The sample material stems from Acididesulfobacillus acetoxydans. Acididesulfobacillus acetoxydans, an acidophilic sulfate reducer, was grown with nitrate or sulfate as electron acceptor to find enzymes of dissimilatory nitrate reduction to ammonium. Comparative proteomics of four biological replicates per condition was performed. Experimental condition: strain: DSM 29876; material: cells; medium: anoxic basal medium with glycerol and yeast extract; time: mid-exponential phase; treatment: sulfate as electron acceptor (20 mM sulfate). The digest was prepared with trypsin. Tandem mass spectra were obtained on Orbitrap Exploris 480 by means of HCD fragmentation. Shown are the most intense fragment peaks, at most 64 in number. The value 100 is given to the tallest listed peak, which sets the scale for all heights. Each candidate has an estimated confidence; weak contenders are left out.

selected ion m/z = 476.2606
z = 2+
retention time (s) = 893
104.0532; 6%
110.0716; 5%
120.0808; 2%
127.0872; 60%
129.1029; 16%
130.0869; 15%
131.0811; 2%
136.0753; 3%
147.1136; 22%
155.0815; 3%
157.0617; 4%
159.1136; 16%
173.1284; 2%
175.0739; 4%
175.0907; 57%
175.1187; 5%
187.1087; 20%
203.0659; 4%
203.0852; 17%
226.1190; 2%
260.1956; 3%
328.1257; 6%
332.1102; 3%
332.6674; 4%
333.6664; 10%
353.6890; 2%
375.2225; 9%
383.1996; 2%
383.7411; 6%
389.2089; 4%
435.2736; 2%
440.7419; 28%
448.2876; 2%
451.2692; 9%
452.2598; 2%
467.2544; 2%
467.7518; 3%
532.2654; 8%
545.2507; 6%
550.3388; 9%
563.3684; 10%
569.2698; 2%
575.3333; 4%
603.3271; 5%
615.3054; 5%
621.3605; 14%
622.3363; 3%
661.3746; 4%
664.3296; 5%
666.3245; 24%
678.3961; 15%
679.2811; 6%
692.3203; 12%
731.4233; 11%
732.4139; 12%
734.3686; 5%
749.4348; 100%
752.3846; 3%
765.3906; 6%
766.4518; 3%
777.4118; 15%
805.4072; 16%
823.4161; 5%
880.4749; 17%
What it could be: {"AMADRFLK": "confident"}
Calculated monoisotopic mass: 950.5008 Da | Mass error: +6.2 ppm | Bond coverage: 7 of 7 | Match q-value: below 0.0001 | Protein match: Regulator of K+ conductance, C-terminal (DEACI_1335, A0A8S0WF54) | Protein positions: 72-79 | Organism: Acididesulfobacillus acetoxydans | Precursor neutral mass: 950.507 Da | Residues whose order the peaks leave open: none
Ion assignments:
Imm-M 104.05
Imm-F 120.08
y1-H2O 129.10
y1-NH3 130.09
y1 147.11
a2 175.09
b2 203.09
y2 260.20
y6²⁺ 375.22
y7²⁺ 440.74
precursor-H2O²⁺ 467.25
precursor-NH3²⁺ 467.75
b5 545.25
y4 563.37
y5-NH3 661.37
a6 664.33
y5 678.40
b6 692.32
y6-H2O 731.42
y6-NH3 732.41
y6 749.43
a7 777.41
b7 805.41
y7 880.47
Another precursor seems to contribute: SVVPQLHGD, 2+, precursor 476.25. Ions: b2 187.11, y3 328.13, y5 569.27, y6 666.32, y7 765.39